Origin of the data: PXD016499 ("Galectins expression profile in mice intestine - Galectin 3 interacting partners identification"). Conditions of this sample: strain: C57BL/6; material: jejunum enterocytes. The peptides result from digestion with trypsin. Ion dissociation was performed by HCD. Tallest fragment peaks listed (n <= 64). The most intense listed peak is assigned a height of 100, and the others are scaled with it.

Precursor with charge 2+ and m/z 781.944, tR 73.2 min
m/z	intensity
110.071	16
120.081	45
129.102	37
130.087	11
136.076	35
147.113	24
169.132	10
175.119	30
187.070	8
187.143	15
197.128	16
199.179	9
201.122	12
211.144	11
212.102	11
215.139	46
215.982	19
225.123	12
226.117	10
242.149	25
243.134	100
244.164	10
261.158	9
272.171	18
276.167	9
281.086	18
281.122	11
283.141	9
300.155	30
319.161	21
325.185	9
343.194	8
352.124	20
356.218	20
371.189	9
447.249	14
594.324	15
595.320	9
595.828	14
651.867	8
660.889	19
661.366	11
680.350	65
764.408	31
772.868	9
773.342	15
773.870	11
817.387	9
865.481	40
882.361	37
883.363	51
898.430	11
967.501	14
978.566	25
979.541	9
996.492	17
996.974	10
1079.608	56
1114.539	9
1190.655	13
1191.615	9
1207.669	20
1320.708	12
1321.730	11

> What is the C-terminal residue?
K, that is, lysine.

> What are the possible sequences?
* IEIQTLTGLFKGDK 99%

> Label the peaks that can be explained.
147.113	y1
319.161	y3
594.324	y5
865.481	y8
978.566	y9
1079.608	y10
1207.669	y11
243.134	b2
356.218	b3
129.102	y1-H2O
130.087	y1-NH3
595.828	y11-NH3(2+)
225.123	b2-H2O
215.139	a2
325.185	int. IQT-H2O
343.194	int. IQT
371.189	int. EIQ
120.081	Imm-F

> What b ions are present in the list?
b2 and b3.